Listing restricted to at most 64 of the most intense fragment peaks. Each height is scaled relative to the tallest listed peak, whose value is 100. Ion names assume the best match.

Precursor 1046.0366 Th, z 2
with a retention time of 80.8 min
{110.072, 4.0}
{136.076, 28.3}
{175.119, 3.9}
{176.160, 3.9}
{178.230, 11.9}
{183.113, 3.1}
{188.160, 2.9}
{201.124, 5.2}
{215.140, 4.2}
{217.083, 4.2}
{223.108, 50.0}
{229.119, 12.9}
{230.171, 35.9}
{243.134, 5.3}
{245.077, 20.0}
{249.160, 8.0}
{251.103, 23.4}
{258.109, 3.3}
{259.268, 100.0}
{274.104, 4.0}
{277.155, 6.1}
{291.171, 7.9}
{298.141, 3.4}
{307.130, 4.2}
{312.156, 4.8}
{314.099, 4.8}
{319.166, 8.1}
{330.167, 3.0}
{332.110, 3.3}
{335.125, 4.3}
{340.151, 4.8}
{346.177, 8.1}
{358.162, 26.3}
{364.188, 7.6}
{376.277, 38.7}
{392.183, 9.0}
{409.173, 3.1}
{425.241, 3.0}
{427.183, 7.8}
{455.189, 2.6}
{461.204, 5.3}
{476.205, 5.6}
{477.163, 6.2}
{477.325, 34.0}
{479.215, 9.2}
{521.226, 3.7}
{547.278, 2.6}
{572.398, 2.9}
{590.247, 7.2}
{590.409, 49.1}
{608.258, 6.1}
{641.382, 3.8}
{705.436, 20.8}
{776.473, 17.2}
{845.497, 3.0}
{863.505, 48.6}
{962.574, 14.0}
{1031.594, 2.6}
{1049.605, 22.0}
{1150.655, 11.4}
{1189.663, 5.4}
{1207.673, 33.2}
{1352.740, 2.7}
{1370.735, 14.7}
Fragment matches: 376.28 (y(1)); 477.33 (y(2)); 590.41 (y(3)); 705.44 (y(4)); 776.47 (y(5)); 863.51 (y(6)); 962.57 (y(7)); 1049.61 (y(8)); 1150.66 (y(9)); 1207.67 (y(10)); 1370.74 (y(11)); 251.10 (b(2)); 364.19 (b(3)); 479.22 (b(4)); 608.26 (b(5)); 572.40 (y(3)-18); 845.50 (y(6)-18); 1031.59 (y(8)-18); 1189.66 (y(10)-18); 1352.74 (y(11)-18); 346.18 (b(3)-18); 461.20 (b(4)-18); 590.25 (b(5)-18); 223.11 (a(2)); 201.12 (internal LD-28); 215.14 (internal LT); 217.08 (internal DE-28); 229.12 (internal LD); 243.13 (internal EL); 245.08 (internal DE); 249.16 (internal YL-28); 274.10 (internal SAD); 277.16 (internal YL); 312.16 (internal DLT-18); 330.17 (internal DLT); 340.15 (internal LDE-18); 358.16 (internal LDE); 392.18 (internal YLD); 409.17 (internal YGTS); 521.23 (internal YLDE); 136.08 (immonium Y); 230.17 (cleaved tag)
Match: SYLDELYGTSVSADLTK(+229.16) - 99%
Modified residues: a TMT 6/10/11-plex tag on K17 | Theoretical neutral mass: 2090.0622 Da | Precursor error: -1.7 ppm | Protein match: Probable inactive metalloprotease YmfF (ymfF, O31764) | Protein's organism: Bacillus subtilis | Precursor neutral mass: 2090.059 Da | Order not fixed by the main ion series: S1-Y2

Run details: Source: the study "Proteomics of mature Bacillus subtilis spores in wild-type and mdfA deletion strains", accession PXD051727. Taxonomy: Bacillus subtilis PY79. Recorded for this sample: strain: PY79; material: mature spores; extract: high pH reversed-phase peptide fraction; fraction: 2. Enzyme used for proteolysis: trypsin. MS/MS acquired on Orbitrap Fusion.